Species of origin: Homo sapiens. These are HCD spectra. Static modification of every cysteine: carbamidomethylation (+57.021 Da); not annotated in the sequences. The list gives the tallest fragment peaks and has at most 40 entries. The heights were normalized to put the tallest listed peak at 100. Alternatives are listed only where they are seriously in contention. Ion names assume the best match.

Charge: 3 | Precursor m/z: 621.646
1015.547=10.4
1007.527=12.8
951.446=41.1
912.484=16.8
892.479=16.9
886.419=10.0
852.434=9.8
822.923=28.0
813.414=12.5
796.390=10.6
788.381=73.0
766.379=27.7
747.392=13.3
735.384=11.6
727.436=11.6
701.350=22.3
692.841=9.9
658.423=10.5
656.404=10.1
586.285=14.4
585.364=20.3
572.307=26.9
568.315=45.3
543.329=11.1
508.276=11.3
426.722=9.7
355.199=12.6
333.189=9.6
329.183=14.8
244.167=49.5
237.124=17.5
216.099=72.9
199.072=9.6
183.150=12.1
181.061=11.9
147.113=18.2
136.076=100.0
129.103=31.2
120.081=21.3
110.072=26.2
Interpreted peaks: 136.076 -> Imm-Y | 788.381 -> y7 | 216.099 -> b2 | 244.167 -> y2 | 951.446 -> y8 | 129.103 -> y1-H2O | 572.307 -> y5 | 701.350 -> y6 | 147.113 -> y1 | 912.484 -> b8 | 329.183 -> b3 | 586.285 -> b5 | 355.199 -> y3-H2O | 813.414 -> b7 | 796.390 -> b7-NH3 | 199.072 -> b2-NH3
Likeliest peptide: TNIQELNVYSEAQEPK [0.99]
Chemical formula: C80H127N21O30 | Bonds covered: 10 of 15 | Stretches of unproven order: T1-N2, Q4-E5, L6-N7, A12-E14